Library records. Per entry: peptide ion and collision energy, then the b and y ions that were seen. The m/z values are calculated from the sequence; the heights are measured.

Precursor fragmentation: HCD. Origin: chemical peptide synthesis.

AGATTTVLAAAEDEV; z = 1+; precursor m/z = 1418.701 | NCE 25
715.398/0.77 [b8],
786.436/0.69 [b9],
817.394/0.59 [y8],
857.473/1.00 [b10],
928.510/0.83 [b11],
1057.552/0.50 [b12]

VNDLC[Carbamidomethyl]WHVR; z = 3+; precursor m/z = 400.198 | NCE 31
175.119/0.34 [y1],
206.127/0.05 [y3^2],
214.119/0.08 [b2],
274.187/0.30 [y2],
299.166/0.06 [y4^2],
329.146/0.04 [b3],
379.182/0.35 [y5^2],
411.246/0.60 [y3],
435.724/0.18 [y6^2],
493.237/0.15 [y7^2],
550.259/0.06 [y8^2],
597.326/0.82 [y4],
757.356/1.00 [y5],
870.440/0.23 [y6],
985.467/0.07 [y7]

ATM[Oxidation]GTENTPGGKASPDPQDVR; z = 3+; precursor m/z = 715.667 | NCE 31
173.092/0.13 [b2],
175.119/0.06 [y1],
274.187/0.59 [y2],
307.666/0.03 [y5^2],
320.127/0.05 [b3],
377.149/0.04 [b4],
389.214/0.02 [y3],
413.706/0.07 [y7^2],
457.222/0.03 [y8^2],
478.197/0.02 [b5],
517.273/0.01 [y4],
556.788/0.02 [y10^2],
585.299/0.03 [y11^2],
607.239/0.02 [b6],
613.810/0.03 [y12^2],
614.326/1.00 [y5],
616.782/0.02 [b13^2],
660.298/0.01 [b14^2],
662.336/0.59 [y13^2],
712.860/0.15 [y14^2],
721.282/0.02 [b7],
729.353/0.02 [y6],
769.882/0.18 [y15^2],
822.330/0.03 [b8],
826.405/0.35 [y7],
834.403/0.24 [y16^2],
884.927/0.15 [y17^2],
913.437/0.84 [y8],
984.474/0.17 [y9],
986.955/0.19 [y19^2],
1037.479/0.01 [y20^2],
1112.569/0.01 [y10],
1169.591/0.01 [y11],
1226.612/0.02 [y12],
1323.665/0.08 [y13]

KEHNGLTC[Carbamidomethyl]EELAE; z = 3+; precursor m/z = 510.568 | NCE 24
148.060/0.76 [y1],
219.098/0.36 [y2],
332.182/0.02 [y3],
340.180/0.01 [b6^2],
390.704/0.01 [b7^2],
395.204/0.01 [b3],
470.719/0.03 [b8^2],
535.240/0.11 [b9^2],
599.761/0.93 [b10^2],
656.304/1.00 [b11^2],
679.352/0.02 [b6],
691.822/0.81 [b12^2],
780.400/0.02 [b7],
1069.473/0.01 [b9],
1198.516/0.03 [b10]

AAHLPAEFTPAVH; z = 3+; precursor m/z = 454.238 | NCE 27
156.077/0.37 [y1],
212.121/0.30 [y4^2],
245.642/0.05 [b5^2],
255.145/0.19 [y2],
262.645/0.11 [y5^2],
280.140/0.23 [b3],
281.161/0.05 [b6^2],
326.182/0.09 [y3],
336.179/0.02 [y6^2],
345.682/0.09 [b7^2],
393.224/0.41 [b4],
419.216/0.07 [b8^2],
423.235/1.00 [y4],
469.740/0.09 [b9^2],
490.277/0.04 [b5],
524.283/0.24 [y5],
561.314/0.21 [b6],
671.351/0.13 [y6],
690.357/0.46 [b7],
800.394/0.02 [y7],
837.425/0.27 [b8]

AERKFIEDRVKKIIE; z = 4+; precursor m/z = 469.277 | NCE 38
148.060/1.00 [y1],
201.087/0.12 [b2],
261.145/0.36 [y2],
316.679/0.42 [b5^2],
357.188/0.18 [b3],
373.221/0.09 [b6^2],
382.540/0.03 [b9^3],
437.743/0.02 [b7^2],
458.261/0.07 [b11^3],
463.942/0.04 [y11^3],
485.283/0.50 [b4],
500.811/0.10 [y8^2],
500.960/0.40 [b12^3],
502.324/0.03 [y4],
506.640/0.02 [y12^3],
538.654/0.39 [b13^3],
558.674/0.04 [y13^3],
565.332/0.24 [y9^2],
573.307/0.11 [b9^2],
576.349/0.05 [b14^3],
601.688/0.05 [y14^3],
621.874/0.13 [y10^2],
622.841/0.05 [b10^2],
632.352/0.20 [b5],
686.888/0.35 [b11^2],
695.409/0.24 [y11^2],
745.436/0.03 [b6],
750.936/0.60 [b12^2],
759.456/0.02 [y12^2],
807.478/0.07 [b13^2],
874.478/0.09 [b7],
989.505/0.07 [b8],
1129.658/0.01 [y9]

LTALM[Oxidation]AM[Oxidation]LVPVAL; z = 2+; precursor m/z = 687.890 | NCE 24
132.102/0.07 [y1],
203.139/0.30 [y2],
215.139/0.01 [b2],
286.176/0.01 [b3],
302.207/0.02 [y3],
399.260/1.00 [y4],
498.329/0.03 [y5],
546.296/0.02 [b5],
611.413/0.01 [y6],
617.333/0.02 [b6],
758.448/0.01 [y7],
764.368/0.05 [b7],
829.485/0.03 [y8],
877.452/0.16 [b8],
976.521/0.78 [y9],
1073.573/0.02 [b10],
1172.642/0.12 [b11],
1243.679/0.03 [b12]

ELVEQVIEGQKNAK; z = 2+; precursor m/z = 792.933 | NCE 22
147.113/0.15 [y1],
218.150/0.16 [y2],
243.134/0.40 [b2],
332.193/0.23 [y3],
342.202/0.22 [b3],
460.288/0.18 [y4],
471.245/0.18 [b4],
557.814/0.21 [y10^2],
588.346/0.06 [y5],
599.304/0.28 [b5],
622.336/0.50 [y11^2],
645.368/0.71 [y6],
671.870/0.92 [y12^2],
684.362/0.05 [b12^2],
698.372/0.50 [b6],
719.880/0.11 [b13^2],
728.412/0.12 [y13^2],
774.410/0.71 [y7],
811.456/0.25 [b7],
887.495/1.00 [y8],
940.499/0.22 [b8],
986.563/0.49 [y9],
997.520/0.04 [b9],
1114.621/0.38 [y10],
1125.579/0.07 [b10],
1243.664/0.41 [y11],
1342.733/0.10 [y12],
1367.717/0.10 [b12],
1438.754/0.13 [b13]

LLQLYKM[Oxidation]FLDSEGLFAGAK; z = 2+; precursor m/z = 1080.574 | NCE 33
147.113/0.12 [y1],
227.175/0.22 [b2],
275.171/0.31 [y3],
346.208/0.35 [y4],
355.234/1.00 [b3],
468.318/0.15 [b4],
493.277/0.33 [y5],
631.381/0.12 [b5],
663.382/0.21 [y7],
879.457/0.23 [y9],
994.484/0.23 [y10],
1254.636/0.13 [y12]